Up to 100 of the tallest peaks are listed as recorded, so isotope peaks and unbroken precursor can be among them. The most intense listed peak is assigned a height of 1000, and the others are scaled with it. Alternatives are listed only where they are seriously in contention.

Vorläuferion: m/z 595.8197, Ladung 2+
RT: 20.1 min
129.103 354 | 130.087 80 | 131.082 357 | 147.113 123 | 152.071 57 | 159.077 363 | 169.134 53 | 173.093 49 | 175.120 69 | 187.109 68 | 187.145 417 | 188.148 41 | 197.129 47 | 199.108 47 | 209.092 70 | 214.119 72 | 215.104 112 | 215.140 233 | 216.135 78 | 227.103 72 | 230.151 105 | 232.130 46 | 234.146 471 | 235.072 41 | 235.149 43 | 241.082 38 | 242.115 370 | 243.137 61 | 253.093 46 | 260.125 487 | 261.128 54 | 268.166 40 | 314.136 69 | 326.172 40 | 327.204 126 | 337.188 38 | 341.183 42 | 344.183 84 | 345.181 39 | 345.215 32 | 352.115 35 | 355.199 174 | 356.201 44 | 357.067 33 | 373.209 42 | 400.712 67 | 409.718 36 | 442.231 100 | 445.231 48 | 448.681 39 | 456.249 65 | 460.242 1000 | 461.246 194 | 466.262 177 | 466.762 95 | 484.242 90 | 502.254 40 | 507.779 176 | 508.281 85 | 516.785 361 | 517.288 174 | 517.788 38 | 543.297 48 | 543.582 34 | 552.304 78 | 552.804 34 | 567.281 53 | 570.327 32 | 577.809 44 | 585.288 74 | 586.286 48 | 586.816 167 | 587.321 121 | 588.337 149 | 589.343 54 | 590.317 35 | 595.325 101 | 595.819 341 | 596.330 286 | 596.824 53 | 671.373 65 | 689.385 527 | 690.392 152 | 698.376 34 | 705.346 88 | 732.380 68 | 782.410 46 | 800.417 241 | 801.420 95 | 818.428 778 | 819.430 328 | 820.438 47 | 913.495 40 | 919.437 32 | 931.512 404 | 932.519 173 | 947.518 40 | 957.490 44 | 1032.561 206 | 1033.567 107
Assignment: SATLETKPESK (prob. 99%)
Chemical formula: C50H87N13O20 | Monoisotopic mass: 1189.6190 Da | Precursor error: +4.9 ppm | Bond coverage: 9 of 10 | Organism: Homo sapiens | Measured neutral mass: 1189.625 Da
Interpreted peaks: y1 at 147.11, y2 at 234.15, y4 at 460.24, y5 at 588.34, y6 at 689.39, y7 at 818.43, y7^2 at 409.72, y8 at 931.51, y8^2 at 466.26, y9 at 1032.56, y9^2 at 516.79, y10^2 at 552.30, b2 at 159.08, b3 at 260.13, b4 at 373.21, b5 at 502.25, b9 at 957.49, y1-H2O at 129.10, y1-NH3 at 130.09, y2-H2O at 216.14, y3-H2O at 345.18, y4-H2O at 442.23, y5-H2O at 570.33, y6-H2O at 671.37, y7-H2O at 800.42, y7-H2O^2 at 400.71, y8-H2O at 913.50, y9-H2O^2 at 507.78, y10-H2O^2 at 543.30, b3-H2O at 242.12, b4-H2O at 355.20, b5-H2O at 484.24, b6-H2O at 585.29, a2 at 131.08, a3 at 232.13, a4 at 345.22, precursor-H2O^2 at 586.82, precursor^2 at 595.82, internal AT at 173.09, internal TL-CO at 187.15, internal TL-H2O at 197.13, internal PE-CO at 199.11, internal PE-H2O at 209.09, internal TL at 215.14, internal PE at 227.10, internal TK at 230.15, internal LE at 243.14, internal PES at 314.14, internal TLE-H2O at 326.17, internal TKP at 327.20, internal TLE at 344.18, internal TLET at 445.23, internal ETKP at 456.25, internal TL-CO iso1 at 188.15, y2 iso1 at 235.15, b3 iso1 at 261.13, b4-H2O iso1 at 356.20, y4 iso1 at 461.25, y8^2 iso1 at 466.76, y9-H2O^2 iso1 at 508.28, y9^2 iso1 at 517.29, y9^2 iso2 at 517.79, y10^2 iso1 at 552.80, b6-H2O iso1 at 586.29, precursor-H2O^2 iso1 at 587.32, y5 iso1 at 589.34, y6 iso1 at 690.39, y7-H2O iso1 at 801.42, y7 iso1 at 819.43, y7 iso2 at 820.44, y8 iso1 at 932.52, y9 iso1 at 1033.57

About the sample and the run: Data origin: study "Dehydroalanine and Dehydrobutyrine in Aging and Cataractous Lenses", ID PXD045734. Sampled organism(s): Homo sapiens. The sample: material: lens fiber cells; extract: urea-insoluble fraction; lens region: inner nucleus. The digest was prepared with trypsin. Fragmentation by HCD; spectra measured on Q Exactive.